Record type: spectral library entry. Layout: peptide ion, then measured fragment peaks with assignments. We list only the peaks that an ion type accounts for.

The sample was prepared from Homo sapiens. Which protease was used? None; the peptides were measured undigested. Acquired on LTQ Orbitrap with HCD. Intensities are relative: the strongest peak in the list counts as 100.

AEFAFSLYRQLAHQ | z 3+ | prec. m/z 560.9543
(110.071 62) immonium H
(120.080 100) immonium F
(130.049 10) y1-NH3
(136.075 28) immonium Y
(147.076 21) y1
(173.091 72) a2
(173.128 11) int(SL-CO)
(191.117 20) int(FA-CO)
(201.086 48) b2
(201.123 6) int(SL)
(209.102 10) int(AH)
(219.112 15) int(FA)
(284.134 34) y2
(348.154 9) b3
(355.172 8) y3
(558.300 20) y9 2+
(623.321 7) y10-NH3 2+
(631.834 31) y10 2+
(658.844 5) y11-NH3 2+
(667.352 23) y11 2+
(732.378 6) y12-NH3 2+
(740.886 24) y12 2+
(752.414 4) y6
(898.453 4) y7-NH3
(915.477 11) y7
(1028.559 5) y8
(1115.590 14) y9
(1262.663 5) y10
Confidence: 99%

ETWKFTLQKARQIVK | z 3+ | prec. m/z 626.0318
(120.080 19) immonium F
(129.102 100) y1-H2O
(130.086 14) y1-NH3
(147.112 22) y1
(159.091 58) immonium W
(203.102 9) a2
(213.086 6) b2-H2O
(231.097 6) b2
(246.180 8) y2
(315.180 8) int(WK)
(592.877 8) y10 2+
(620.026 27) prec-H2O 3+
(657.410 5) y11-H2O 2+
(666.409 32) y11 2+
(714.463 9) y6
(730.457 20) y12 2+
(730.959 21) y12 2+ M+1
(759.416 5) b12 2+
(806.952 6) b13-H2O 2+
(815.953 6) b13 2+
(823.498 8) y13 2+
(824.000 11) y13 2+ M+1
(842.555 9) y7
(856.486 5) b14-H2O 2+
(865.488 5) b14 2+
(970.610 5) y8
Confidence: 99%

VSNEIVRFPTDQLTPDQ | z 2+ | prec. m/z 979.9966
(120.080 11) immonium F
(130.050 9) y1-NH3
(147.076 28) y1
(171.112 4) int(PT-CO)
(185.091 11) int(PD-CO)
(199.107 3) int(PT)
(202.081 3) int(SN)
(213.086 33) int(PD)
(244.092 11) y2-H2O
(245.076 6) y2-NH3
(262.102 41) y2
(314.133 5) int(PTD)
(331.124 5) int(SNE)
(341.145 7) y3-H2O
(342.128 4) y3-NH3
(359.155 100) y3
(430.190 6) b4
(442.192 5) y4-H2O
(444.207 4) int(SNEI)
(460.202 17) y4
(543.277 6) b5
(798.444 15) b7
(917.517 9) a8
(945.513 10) b8
(1240.625 3) b11-H2O
(1258.639 45) b11
(1317.642 5) y11
(1386.693 11) b12
(1416.709 5) y12
(1471.783 16) a13
(1499.784 8) b13
(1572.831 32) a14
(1582.816 14) b14-H2O
(1600.829 24) b14
Confidence: 99%

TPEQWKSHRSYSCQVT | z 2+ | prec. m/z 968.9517
(159.091 17) immonium W
(171.112 35) a2
(199.107 31) b2
(227.102 29) int(PE)
(310.138 29) b3-H2O
(328.148 34) b3
(355.161 43) int(PEQ)
(428.210 13) a4
(456.207 50) b4
(614.292 22) a5
(642.287 25) b5
(795.860 24) b13 2+
(796.869 26) y13-NH3 2+
(850.881 21) b14-H2O 2+
(859.884 73) b14 2+
(909.420 36) b15 2+
(918.424 15) y15 2+
(943.426 21) y8
(959.936 21) prec-H2O 2+
(1080.481 42) y9
(1149.516 20) y10-H2O
(1167.517 100) y10
(1295.610 55) y11
(1463.671 14) y12-H2O
(1481.689 37) y12
(1609.735 12) y13
Confidence: 99%

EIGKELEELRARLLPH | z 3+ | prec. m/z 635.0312
(110.071 28) immonium H
(156.076 9) y1
(186.123 22) int(GK)
(215.138 53) a2
(225.122 4) b2-H2O
(235.118 6) y2-H2O
(243.132 6) b2
(253.129 13) y2
(488.313 21) y8 2+
(535.314 4) y13 3+
(539.283 5) b5-H2O
(552.834 6) y9 2+
(554.319 15) y14 3+
(592.014 8) y15 3+
(629.025 69) prec-H2O 3+
(673.898 21) y11 2+
(729.411 6) y12-H2O 2+
(729.910 7) y12-NH3 2+
(738.419 44) y12 2+
(802.468 12) y13 2+
(830.976 100) y14 2+
(874.503 3) b15 2+
(887.523 3) y15 2+
Confidence: 99%